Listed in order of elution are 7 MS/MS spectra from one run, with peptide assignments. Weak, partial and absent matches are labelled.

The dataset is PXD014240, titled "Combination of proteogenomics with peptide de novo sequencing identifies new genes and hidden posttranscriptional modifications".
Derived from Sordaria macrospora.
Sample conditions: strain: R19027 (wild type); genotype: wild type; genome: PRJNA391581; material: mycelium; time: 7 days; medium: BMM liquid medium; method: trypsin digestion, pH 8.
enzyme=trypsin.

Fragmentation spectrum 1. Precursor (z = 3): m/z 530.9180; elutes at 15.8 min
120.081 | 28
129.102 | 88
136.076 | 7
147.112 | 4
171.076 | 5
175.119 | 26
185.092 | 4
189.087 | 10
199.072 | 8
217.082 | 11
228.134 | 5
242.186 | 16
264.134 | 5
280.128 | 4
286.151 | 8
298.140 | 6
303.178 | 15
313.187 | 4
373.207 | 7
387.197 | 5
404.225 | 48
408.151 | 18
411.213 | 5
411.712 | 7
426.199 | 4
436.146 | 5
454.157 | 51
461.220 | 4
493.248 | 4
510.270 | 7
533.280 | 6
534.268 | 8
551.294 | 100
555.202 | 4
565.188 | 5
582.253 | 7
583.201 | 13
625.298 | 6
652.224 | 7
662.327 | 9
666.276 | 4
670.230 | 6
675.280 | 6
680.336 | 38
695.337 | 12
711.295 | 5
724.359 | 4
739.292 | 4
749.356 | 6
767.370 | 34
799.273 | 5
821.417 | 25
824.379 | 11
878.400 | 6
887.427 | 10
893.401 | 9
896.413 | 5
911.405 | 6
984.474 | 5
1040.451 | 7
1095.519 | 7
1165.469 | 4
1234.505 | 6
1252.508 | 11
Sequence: LKPSN(-17.03)GDESEFTQR
Assignment confidence: likely
Alternatives: n/a
Marked peaks: 175.119 -> y(1), 303.178 -> y(2), 404.225 -> y(3), 551.294 -> y(4), 680.336 -> y(5), 767.370 -> y(6), 896.413 -> y(7), 1165.469 -> y(10), 1252.508 -> y(11), 675.280 -> y(12) 2+, 242.186 -> b(2), 695.337 -> b(7), 824.379 -> b(8), 911.405 -> b(9), 1040.451 -> b(10), 286.151 -> y(2)-NH3, 387.197 -> y(3)-NH3, 533.280 -> y(4)-H2O, 534.268 -> y(4)-NH3, 662.327 -> y(5)-H2O, 749.356 -> y(6)-H2O, 878.400 -> y(7)-H2O, 1234.505 -> y(11)-H2O, 666.276 -> y(12)-H2O 2+, 893.401 -> b(9)-H2O, 185.092 -> int(PS), 189.087 -> int(ES-CO), 199.072 -> int(ES-H2O), 217.082 -> int(ES), 313.187 -> int(KPS), 454.157 -> int(PSN(-17.03)GD), 583.201 -> int(PSN(-17.03)GDE), 120.081 -> imm F

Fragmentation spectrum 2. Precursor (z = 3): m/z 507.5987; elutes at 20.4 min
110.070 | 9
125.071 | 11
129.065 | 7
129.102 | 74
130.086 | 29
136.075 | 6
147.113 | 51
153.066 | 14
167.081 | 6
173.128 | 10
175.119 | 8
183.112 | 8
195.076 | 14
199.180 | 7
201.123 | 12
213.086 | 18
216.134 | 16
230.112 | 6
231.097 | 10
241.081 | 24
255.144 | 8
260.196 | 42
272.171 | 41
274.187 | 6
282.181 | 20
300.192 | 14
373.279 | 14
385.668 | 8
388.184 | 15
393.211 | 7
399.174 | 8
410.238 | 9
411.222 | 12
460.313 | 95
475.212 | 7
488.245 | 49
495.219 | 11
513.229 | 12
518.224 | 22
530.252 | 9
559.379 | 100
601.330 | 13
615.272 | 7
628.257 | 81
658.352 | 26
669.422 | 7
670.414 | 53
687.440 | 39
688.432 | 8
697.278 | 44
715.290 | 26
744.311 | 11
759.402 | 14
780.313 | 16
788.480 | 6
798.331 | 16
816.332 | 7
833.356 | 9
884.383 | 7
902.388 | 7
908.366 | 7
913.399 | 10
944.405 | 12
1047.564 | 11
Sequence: EESKGN(+0.98)STQVSLIK
Assignment confidence: confident
Alternatives: n/a
Marked peaks: 147.113 -> y(1), 260.196 -> y(2), 373.279 -> y(3), 460.313 -> y(4), 559.379 -> y(5), 687.440 -> y(6), 788.480 -> y(7), 1047.564 -> y(10), 129.102 -> y(1)-H2O, 130.086 -> y(1)-NH3, 669.422 -> y(6)-H2O, 670.414 -> y(6)-NH3, 241.081 -> b(2)-H2O, 513.229 -> b(5)-H2O, 628.257 -> b(6)-H2O, 715.290 -> b(7)-H2O, 816.332 -> b(8)-H2O, 944.405 -> b(9)-H2O, 231.097 -> a(2), 173.128 -> int(SL-CO), 183.112 -> int(SL-H2O), 201.123 -> int(SL), 216.134 -> int(SK), 230.112 -> int(TQ), 282.181 -> int(VSL-H2O), 300.192 -> int(VSL), 388.184 -> int(SKGN(+0.98))

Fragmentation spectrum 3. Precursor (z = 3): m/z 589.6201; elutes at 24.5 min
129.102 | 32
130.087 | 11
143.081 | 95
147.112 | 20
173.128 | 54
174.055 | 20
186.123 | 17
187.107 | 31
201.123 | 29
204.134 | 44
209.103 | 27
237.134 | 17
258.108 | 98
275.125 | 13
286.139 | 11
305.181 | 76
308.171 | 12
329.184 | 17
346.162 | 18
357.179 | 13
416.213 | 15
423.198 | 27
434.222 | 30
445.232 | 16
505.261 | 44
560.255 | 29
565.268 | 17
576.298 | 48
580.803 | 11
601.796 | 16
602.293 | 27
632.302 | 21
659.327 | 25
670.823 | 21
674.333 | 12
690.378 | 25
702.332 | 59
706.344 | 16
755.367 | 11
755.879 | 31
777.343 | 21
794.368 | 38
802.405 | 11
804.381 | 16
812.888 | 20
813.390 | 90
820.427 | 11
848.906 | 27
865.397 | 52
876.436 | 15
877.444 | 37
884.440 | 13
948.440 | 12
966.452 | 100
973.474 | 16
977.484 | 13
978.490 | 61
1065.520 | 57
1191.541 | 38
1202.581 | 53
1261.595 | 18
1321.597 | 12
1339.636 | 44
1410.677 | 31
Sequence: AADVAHHVTAW(+31.99)AAETGK
Assignment confidence: probable
Alternatives: n/a
Marked peaks: 147.112 -> y(1), 204.134 -> y(2), 305.181 -> y(3), 434.222 -> y(4), 505.261 -> y(5), 576.298 -> y(6), 794.368 -> y(7), 865.397 -> y(8), 966.452 -> y(9), 1065.520 -> y(10), 1202.581 -> y(11), 601.796 -> y(11) 2+, 1339.636 -> y(12), 1410.677 -> y(13), 755.367 -> y(14) 2+, 812.888 -> y(15) 2+, 143.081 -> b(2), 258.108 -> b(3), 357.179 -> b(4), 565.268 -> b(6), 702.332 -> b(7), 973.474 -> b(10), 1191.541 -> b(11), 129.102 -> y(1)-H2O, 130.087 -> y(1)-NH3, 186.123 -> y(2)-H2O, 187.107 -> y(2)-NH3, 416.213 -> y(4)-H2O, 209.103 -> y(4)-NH3 2+, 777.343 -> y(7)-NH3, 948.440 -> y(9)-H2O, 804.381 -> y(15)-NH3 2+, 884.440 -> b(9)-H2O, 329.184 -> a(4), 674.333 -> a(7), 173.128 -> int(VT-CO), 201.123 -> int(VT), 237.134 -> int(HV), 275.125 -> int(HH), 286.139 -> int(ADV), 308.171 -> int(VAH), 346.162 -> int(AHH), 423.198 -> int(DVAH), 445.232 -> int(VAHH)

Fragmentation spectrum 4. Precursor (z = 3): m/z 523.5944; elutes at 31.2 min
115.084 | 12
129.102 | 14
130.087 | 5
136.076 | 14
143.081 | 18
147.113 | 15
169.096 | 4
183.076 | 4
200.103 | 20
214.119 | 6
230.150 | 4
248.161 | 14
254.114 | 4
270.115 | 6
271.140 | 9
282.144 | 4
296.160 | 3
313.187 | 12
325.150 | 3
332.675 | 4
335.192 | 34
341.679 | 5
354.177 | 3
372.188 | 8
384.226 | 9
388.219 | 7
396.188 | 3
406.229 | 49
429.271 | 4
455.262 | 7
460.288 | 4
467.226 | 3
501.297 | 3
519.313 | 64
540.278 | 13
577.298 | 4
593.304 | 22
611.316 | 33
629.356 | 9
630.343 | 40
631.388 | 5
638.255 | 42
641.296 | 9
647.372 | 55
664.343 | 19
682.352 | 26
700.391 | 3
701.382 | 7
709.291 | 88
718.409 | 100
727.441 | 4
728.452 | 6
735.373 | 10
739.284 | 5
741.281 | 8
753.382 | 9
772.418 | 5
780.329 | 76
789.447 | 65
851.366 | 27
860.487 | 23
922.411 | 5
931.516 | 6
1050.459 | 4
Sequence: KSSS(+79.97)PAAAAAQLASTK
Assignment confidence: possible
Alternatives: KSS(+79.97)SPAAAAAQLASTK [unlikely]; KS(+79.97)SSPAAAAAQLASTK [unlikely]
These differ only in where the modification sits.
Marked peaks (first sequence): 147.113 -> y(1), 248.161 -> y(2), 335.192 -> y(3), 406.229 -> y(4), 519.313 -> y(5), 647.372 -> y(6), 718.409 -> y(7), 789.447 -> y(8), 860.487 -> y(9), 931.516 -> y(10), 638.255 -> b(6), 709.291 -> b(7), 780.329 -> b(8), 851.366 -> b(9), 922.411 -> b(10), 1050.459 -> b(11), 129.102 -> y(1)-H2O, 130.087 -> y(1)-NH3, 230.150 -> y(2)-H2O, 388.219 -> y(4)-H2O, 629.356 -> y(6)-H2O, 630.343 -> y(6)-NH3, 701.382 -> y(7)-NH3, 772.418 -> y(8)-NH3, 143.081 -> b(3)-H2O 2+, 372.188 -> b(4)-H3PO4, 540.278 -> b(6)-H3PO4, 611.316 -> b(7)-H3PO4, 682.352 -> b(8)-H3PO4, 341.679 -> b(8)-H3PO4 2+, 753.382 -> b(9)-H3PO4, 169.096 -> int(PA), 200.103 -> int(AQ), 214.119 -> int(AAA), 271.140 -> int(AAQ), 313.187 -> int(AQL), 384.226 -> int(AAQL)

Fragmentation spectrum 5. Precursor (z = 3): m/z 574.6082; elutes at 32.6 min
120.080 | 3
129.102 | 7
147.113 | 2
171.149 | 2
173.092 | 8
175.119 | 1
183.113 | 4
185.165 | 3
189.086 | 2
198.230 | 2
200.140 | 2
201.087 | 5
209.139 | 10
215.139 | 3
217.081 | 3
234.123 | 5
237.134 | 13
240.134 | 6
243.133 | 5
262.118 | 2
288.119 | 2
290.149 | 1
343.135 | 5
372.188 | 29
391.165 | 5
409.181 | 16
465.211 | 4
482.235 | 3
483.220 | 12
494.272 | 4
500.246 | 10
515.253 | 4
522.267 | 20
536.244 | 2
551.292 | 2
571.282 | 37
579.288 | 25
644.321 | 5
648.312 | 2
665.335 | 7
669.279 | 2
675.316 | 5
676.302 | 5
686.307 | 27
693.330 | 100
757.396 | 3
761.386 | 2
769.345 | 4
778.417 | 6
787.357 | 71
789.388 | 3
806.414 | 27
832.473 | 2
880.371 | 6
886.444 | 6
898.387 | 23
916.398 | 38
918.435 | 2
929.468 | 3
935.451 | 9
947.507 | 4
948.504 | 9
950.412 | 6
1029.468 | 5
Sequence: HVGDLGNLETDAQGN(-17.03)AK
Assignment confidence: likely
Alternatives: n/a
Marked peaks: 147.113 -> y(1), 372.188 -> y(4), 500.246 -> y(5), 571.282 -> y(6), 686.307 -> y(7), 787.357 -> y(8), 916.398 -> y(9), 237.134 -> b(2), 409.181 -> b(4), 522.267 -> b(5), 579.288 -> b(6), 290.149 -> b(6) 2+, 693.330 -> b(7), 806.414 -> b(8), 935.451 -> b(9), 129.102 -> y(1)-H2O, 200.140 -> y(2)-H2O, 483.220 -> y(5)-NH3, 669.279 -> y(7)-NH3, 769.345 -> y(8)-H2O, 898.387 -> y(9)-H2O, 648.312 -> y(13)-H2O 2+, 675.316 -> b(7)-H2O, 676.302 -> b(7)-NH3, 789.388 -> b(8)-NH3, 918.435 -> b(9)-NH3, 209.139 -> a(2), 494.272 -> a(5), 551.292 -> a(6), 665.335 -> a(7), 778.417 -> a(8), 189.086 -> int(TD-CO), 215.139 -> int(LE-CO), 217.081 -> int(TD), 243.133 -> int(LE), 288.119 -> int(TDA)

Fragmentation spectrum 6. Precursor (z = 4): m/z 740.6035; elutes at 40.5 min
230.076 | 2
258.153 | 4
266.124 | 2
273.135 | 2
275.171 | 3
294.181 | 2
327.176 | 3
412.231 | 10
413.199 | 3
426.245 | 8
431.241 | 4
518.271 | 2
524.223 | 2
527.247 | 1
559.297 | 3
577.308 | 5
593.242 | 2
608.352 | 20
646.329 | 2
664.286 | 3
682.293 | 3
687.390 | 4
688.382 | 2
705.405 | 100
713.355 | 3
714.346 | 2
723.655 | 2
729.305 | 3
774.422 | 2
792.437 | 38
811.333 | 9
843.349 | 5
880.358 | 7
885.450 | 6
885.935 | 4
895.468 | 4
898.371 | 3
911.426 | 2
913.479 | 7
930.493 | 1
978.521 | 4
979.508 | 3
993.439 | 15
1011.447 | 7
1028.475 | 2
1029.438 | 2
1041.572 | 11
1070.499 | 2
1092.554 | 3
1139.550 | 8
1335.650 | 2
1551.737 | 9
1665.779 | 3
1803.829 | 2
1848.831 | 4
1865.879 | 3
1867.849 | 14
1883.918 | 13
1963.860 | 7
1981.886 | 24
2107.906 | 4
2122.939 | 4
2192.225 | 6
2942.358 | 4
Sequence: RTS(+79.97)VSAESLKPVTDNSDNWSPPVHQK
Assignment confidence: probable
Alternatives: RT(+79.97)SVSAESLKPVTDNSDNWSPPVHQK [unlikely]
These differ only in where the modification sits.
Marked peaks (first sequence): 275.171 -> y(2), 412.231 -> y(3), 608.352 -> y(5), 705.405 -> y(6), 792.437 -> y(7), 978.521 -> y(8), 1092.554 -> y(9), 258.153 -> b(2), 524.223 -> b(4), 682.293 -> b(6), 811.333 -> b(7), 898.371 -> b(8), 1011.447 -> b(9), 1139.550 -> b(10), 1335.650 -> b(12), 1551.737 -> b(14), 1665.779 -> b(15), 1867.849 -> b(17), 1981.886 -> b(18), 688.382 -> y(6)-NH3, 774.422 -> y(7)-H2O, 1803.829 -> y(16)-NH3, 327.176 -> b(3)-H3PO4, 426.245 -> b(4)-H3PO4, 593.242 -> b(5)-H2O, 664.286 -> b(6)-H2O, 713.355 -> b(7)-H3PO4, 880.358 -> b(8)-H2O, 913.479 -> b(9)-H3PO4, 993.439 -> b(9)-H2O, 1041.572 -> b(10)-H3PO4, 885.450 -> b(17)-H3PO4 2+, 1883.918 -> b(18)-H3PO4, 1963.860 -> b(18)-H2O, 230.076 -> int(DN), 266.124 -> int(HQ), 294.181 -> int(PPV), 431.241 -> int(PPVH), 527.247 -> int(PVTDN), 559.297 -> int(PPVHQ)

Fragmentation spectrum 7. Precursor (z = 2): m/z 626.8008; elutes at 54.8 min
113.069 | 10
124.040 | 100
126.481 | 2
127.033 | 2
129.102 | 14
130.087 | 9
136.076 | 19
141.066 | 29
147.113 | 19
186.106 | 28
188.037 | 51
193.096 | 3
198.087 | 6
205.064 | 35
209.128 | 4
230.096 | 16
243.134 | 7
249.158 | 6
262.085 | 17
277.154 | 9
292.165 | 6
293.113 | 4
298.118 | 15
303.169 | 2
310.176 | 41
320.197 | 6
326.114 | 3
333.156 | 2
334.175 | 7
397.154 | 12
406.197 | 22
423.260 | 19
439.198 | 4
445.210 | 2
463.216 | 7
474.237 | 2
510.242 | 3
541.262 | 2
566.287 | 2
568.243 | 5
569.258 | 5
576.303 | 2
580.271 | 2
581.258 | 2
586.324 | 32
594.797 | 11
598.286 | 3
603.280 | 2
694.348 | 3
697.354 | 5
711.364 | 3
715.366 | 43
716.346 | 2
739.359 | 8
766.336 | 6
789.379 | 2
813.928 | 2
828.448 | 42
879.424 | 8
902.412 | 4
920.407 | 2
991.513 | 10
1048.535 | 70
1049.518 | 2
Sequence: GM(+15.99)GYLEYLYK
Assignment confidence: confident
Alternatives: n/a
Termini: one end was not made by the enzyme
Marked peaks: 147.113 -> y(1), 310.176 -> y(2), 423.260 -> y(3), 586.324 -> y(4), 715.366 -> y(5), 828.448 -> y(6), 991.513 -> y(7), 1048.535 -> y(8), 598.286 -> y(9) 2+, 205.064 -> b(2), 262.085 -> b(3), 129.102 -> y(1)-H2O, 130.087 -> y(1)-NH3, 292.165 -> y(2)-H2O, 697.354 -> y(5)-H2O, 566.287 -> y(9)-CH4SO 2+, 141.066 -> b(2)-CH4SO, 198.087 -> b(3)-CH4SO, 474.237 -> b(5)-CH4SO, 603.280 -> b(6)-CH4SO, 766.336 -> b(7)-CH4SO, 879.424 -> b(8)-CH4SO, 594.797 -> precursor-CH4SO 2+, 243.134 -> int(LE), 249.158 -> int(YL-CO), 277.154 -> int(YL), 293.113 -> int(EY), 334.175 -> int(GYL), 406.197 -> int(YLE), 463.216 -> int(GYLE), 569.258 -> int(YLEY), 136.076 -> imm Y